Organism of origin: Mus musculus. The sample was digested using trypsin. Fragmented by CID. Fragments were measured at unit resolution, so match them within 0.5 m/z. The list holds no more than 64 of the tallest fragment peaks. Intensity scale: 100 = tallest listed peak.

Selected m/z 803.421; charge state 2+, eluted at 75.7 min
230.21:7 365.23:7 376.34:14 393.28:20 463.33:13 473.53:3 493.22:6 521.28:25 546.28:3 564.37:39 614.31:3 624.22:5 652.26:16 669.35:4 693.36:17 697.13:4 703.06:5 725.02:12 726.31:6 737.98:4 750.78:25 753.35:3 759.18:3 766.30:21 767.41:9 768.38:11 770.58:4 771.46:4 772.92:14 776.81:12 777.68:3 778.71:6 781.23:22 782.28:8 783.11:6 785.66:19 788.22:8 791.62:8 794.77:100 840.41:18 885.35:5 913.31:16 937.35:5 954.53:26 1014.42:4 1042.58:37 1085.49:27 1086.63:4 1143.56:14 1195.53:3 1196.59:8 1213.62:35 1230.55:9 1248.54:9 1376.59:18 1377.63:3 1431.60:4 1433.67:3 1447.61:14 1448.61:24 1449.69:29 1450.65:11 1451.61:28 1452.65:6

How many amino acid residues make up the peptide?
Length: 9 residues.

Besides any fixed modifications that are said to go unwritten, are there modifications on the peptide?
Yes. To report: a TMT 6/10/11-plex tag on the N-terminus and a TMT 6/10/11-plex tag on K9.

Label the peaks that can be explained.
y1 +K(+229.16) = 376.34, y2 +S = 463.33, y3 +T = 564.37, y4 +E = 693.36, y5 +F = 840.41, y6 +N = 954.53, y7 +M = 1085.49, y8 +Q = 1213.62, b1 +(+229.16)-Y = 393.28, b2 +Q = 521.28, b3 +M = 652.26, b4 +N = 766.30, b5 +F = 913.31, b6 +E = 1042.58, b7 +T = 1143.56, b8 +S = 1230.55, y3-H2O = 546.28, y8-H2O = 1195.53, y8-NH3 = 1196.59, a1 = 365.23, a2 = 493.22, a3 = 624.22, a6 = 1014.42, parent-H2O²⁺ = 794.77, b4 iso1 = 767.41, y7 iso1 = 1086.63

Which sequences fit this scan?
(+229.16)-YQMNFETSK(+229.16)
Confidence in the match: 99%

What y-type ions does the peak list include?
y1, y2, y3, y4, y5, y6, y7 and y8.

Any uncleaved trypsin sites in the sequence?
None present.